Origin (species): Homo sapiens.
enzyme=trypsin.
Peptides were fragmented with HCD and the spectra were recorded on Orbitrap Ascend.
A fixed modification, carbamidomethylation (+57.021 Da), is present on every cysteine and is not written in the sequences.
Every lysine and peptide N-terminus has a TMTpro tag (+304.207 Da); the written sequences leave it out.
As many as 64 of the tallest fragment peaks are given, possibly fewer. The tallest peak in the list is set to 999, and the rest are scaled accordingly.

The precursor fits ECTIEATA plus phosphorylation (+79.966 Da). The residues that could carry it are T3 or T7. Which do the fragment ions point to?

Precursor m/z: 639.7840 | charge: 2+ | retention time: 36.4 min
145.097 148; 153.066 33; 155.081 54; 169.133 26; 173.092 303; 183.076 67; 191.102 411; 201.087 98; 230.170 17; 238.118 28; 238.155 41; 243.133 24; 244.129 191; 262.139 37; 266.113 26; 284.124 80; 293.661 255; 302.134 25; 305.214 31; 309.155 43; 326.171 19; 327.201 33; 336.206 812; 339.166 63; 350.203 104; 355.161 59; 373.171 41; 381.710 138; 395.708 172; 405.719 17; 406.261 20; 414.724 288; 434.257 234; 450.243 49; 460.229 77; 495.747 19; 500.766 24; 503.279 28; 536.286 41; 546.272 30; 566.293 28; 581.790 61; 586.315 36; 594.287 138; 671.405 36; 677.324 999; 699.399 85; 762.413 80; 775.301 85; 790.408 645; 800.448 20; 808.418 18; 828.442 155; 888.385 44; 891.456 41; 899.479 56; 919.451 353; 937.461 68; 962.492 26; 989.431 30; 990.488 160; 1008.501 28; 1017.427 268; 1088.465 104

ECT(ph)IEATA, with T3 as the site. Putting the modification on T3 matches y2 at 191.102, b5 at 1017.427 and b6 at 1088.465; putting it on T7 does not.

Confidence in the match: 0.99
Peak labels:
* 173.092 = y2-H2O
* 183.076 = int EA-H2O
* 191.102 = y2
* 201.087 = int EA
* 243.133 = int IE
* 244.129 = y3-H2O
* 262.139 = y3
* 284.124 = int EAT-H2O
* 302.134 = int EAT
* 305.214 = cleaved tag
* 373.171 = y4-H2O
* 406.261 = a1
* 434.257 = b1
* 566.293 = a2
* 594.287 = b2
* 677.324 = b3-H3PO4
* 775.301 = b3
* 790.408 = b4-H3PO4
* 888.385 = b4
* 919.451 = b5-H3PO4
* 989.431 = a5
* 990.488 = b6-H3PO4
* 1017.427 = b5
* 1088.465 = b6